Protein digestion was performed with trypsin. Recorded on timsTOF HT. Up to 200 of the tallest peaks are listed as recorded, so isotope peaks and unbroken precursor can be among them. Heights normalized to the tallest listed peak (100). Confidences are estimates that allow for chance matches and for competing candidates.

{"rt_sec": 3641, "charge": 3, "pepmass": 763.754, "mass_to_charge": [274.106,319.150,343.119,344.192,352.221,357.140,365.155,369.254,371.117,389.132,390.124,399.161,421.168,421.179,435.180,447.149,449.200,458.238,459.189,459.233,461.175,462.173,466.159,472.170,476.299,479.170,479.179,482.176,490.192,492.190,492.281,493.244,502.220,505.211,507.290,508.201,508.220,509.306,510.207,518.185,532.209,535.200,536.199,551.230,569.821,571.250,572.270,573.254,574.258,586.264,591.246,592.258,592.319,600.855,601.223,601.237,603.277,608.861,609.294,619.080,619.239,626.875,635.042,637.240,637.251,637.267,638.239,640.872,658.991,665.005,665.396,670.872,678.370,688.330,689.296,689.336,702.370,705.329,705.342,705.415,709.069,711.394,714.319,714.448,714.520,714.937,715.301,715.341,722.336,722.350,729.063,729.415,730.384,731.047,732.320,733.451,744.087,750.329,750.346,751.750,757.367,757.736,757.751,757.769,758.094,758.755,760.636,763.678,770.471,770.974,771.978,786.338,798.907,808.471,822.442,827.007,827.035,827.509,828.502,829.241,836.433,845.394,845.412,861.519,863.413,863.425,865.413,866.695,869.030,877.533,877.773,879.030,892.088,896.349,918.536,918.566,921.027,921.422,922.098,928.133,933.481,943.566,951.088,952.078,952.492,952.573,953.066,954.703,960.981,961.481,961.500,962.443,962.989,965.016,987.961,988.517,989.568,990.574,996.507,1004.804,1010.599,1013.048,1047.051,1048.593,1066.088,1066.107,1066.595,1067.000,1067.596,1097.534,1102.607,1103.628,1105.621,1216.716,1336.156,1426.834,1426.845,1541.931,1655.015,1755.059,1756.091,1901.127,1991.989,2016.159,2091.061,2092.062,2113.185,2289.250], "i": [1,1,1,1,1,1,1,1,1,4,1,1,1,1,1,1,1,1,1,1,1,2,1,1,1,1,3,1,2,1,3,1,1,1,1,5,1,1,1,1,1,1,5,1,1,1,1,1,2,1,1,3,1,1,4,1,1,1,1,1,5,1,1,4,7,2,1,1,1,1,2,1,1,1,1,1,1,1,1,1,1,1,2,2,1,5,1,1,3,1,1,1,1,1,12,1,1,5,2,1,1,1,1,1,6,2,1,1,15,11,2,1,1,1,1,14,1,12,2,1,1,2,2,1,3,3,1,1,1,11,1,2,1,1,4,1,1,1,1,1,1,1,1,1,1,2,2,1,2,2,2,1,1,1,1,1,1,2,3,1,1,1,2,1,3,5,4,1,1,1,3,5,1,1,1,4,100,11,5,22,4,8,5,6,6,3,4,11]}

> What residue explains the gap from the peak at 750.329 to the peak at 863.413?
Observed difference: 113.084. Matching residue: leucine or isoleucine (L/I). Residue mass: 113.084.

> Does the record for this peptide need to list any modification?
No, nothing to report.

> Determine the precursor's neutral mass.
The calculation (m/z − 1.00728) × 3 returns 2288.240 Da.

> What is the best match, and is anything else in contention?
SADDFTLIPIINAGGALKPFTK
Match probability: 99%
Runners-up: none

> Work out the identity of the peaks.
274.106 b3 | 371.117 b4-H2O | 389.132 b4 | 479.179 int. DDFT | 492.281 y4 | 508.201 a5 | 509.306 int. PIINA | 518.185 b5-H2O | 536.199 b5 | 608.861 y12++ | 619.239 b6-H2O | 637.251 b6 | 665.396 y13++ | 705.415 y14-NH3++ | 722.336 a7 | 732.320 b7-H2O | 733.451 y6 | 750.329 b7 | 757.751 prec-H2O+++ | 758.094 prec-NH3+++ | 770.471 y15++ | 770.974 y15++ isotope | 827.007 y16++ | 827.509 y16++ isotope | 845.412 b8-H2O | 861.519 y8 | 863.413 b8 | 869.030 y17-NH3++ | 877.533 y17++ | 918.536 y9 | 989.568 y10 | 1013.048 b20-NH3++ | 1066.088 y20++ | 1066.595 y20++ isotope | 1103.628 y11 | 1216.716 y12 | 1426.845 y14 | 1901.127 y18 | 2016.159 y19 | 2113.185 y20-H2O | 2289.250 prec